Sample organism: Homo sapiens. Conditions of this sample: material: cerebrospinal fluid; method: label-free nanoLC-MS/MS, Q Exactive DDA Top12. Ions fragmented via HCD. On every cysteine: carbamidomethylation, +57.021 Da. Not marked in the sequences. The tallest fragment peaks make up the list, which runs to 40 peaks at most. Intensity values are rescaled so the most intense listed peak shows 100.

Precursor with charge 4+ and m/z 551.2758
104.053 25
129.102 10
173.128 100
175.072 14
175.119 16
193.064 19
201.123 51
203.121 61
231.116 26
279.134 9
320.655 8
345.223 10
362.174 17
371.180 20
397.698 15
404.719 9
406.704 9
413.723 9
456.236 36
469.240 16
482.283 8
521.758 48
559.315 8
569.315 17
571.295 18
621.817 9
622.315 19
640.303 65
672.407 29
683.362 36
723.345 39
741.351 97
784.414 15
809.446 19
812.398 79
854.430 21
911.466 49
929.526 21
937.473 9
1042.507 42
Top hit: (ac)-M(ox)RPSTDTITVMVENSHGLR
Reliability: highly likely, 90%
Alternatives: none found
Mods: acetylation on the N-terminus and oxidation on M1
Precursor mass error: +7.8 ppm
Bonds covered: 10 of 18
Observed mass: 2201.074 Da
Order not fixed by the main ion series: M1-I8, G17-L18
Peak labels: 812.398 [y7]; 911.466 [y8]; 521.758 [y9 2+]; 1042.507 [y9]; 683.362 [y6]; 456.236 [y8 2+]; 104.053 [Imm-M]; 571.295 [y10 2+]; 569.315 [y5]; 175.119 [y1]; 397.698 [y7-H2O 2+]; 345.223 [y3]; 406.704 [y7 2+]; 621.817 [y11 2+]; 482.283 [y4]